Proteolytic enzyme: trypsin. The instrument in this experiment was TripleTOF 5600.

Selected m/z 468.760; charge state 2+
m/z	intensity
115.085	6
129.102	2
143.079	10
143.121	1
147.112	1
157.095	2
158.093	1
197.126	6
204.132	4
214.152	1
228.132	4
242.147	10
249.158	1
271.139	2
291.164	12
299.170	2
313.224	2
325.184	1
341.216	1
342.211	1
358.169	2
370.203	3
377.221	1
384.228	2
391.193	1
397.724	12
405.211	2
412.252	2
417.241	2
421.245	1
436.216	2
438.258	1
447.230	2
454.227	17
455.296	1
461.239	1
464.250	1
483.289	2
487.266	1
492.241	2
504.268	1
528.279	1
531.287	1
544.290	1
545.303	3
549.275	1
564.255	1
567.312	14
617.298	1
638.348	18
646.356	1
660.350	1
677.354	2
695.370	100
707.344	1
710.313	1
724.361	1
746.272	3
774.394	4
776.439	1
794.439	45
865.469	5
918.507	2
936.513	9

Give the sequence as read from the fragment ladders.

The 2+ precursor ion, m/z 468.760, has neutral mass 935.505 Da.

y fragments, read from the C-terminus, starting with one water and one proton (19.018):
y1 147.112: +128.094 = K
y2 204.132: +57.020 = G
y3 291.164: +87.032 = S
y4 454.227: +163.063 = Y
y5 567.312: +113.085 = L/I
y6 638.348: +71.036 = A
y7 695.370: +57.022 = G
y8 794.439: +99.069 = V
y9 865.469: +71.030 = A
Last y -> MH+ (whole peptide): 71.04 = A

b series from the N-terminal end, starting value H+ (1.007):
b2 143.079: +142.072 = possibly A + A
b3 242.147: +99.068 = V
b4 299.170: +57.023 = G
b5 370.203: +71.033 = A
b6 483.289: +113.086 = L/I
b7 646.356: +163.067 = Y
Interval from the last b ion to the full peptide (MH+ less H2O): 272.15 = a stretch of undetermined residues

Spectrum assigned to AAVGALYSGK (calc. 935.508 Da). The mass differences alone cannot distinguish L from I.

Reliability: secure
Matched peaks: 115.09 [a2]; 129.10 [y1-H2O]; 143.08 [b2]; 147.11 [y1]; 157.10 [VG internal]; 204.13 [y2]; 214.15 [a3]; 228.13 [AVG internal]; 242.15 [b3]; 291.16 [y3]; 299.17 [b4]; 341.22 [VGAL internal]; 342.21 [a5]; 370.20 [b5]; 397.72 [y8^2]; 405.21 [GALY internal]; 436.22 [y4-H2O]; 454.23 [y4]; 455.30 [a6]; 483.29 [b6]; 567.31 [y5]; 638.35 [y6]; 646.36 [b7]; 677.35 [y7-H2O]; 695.37 [y7]; 776.44 [y8-H2O]; 794.44 [y8]; 865.47 [y9]; 936.51 [p]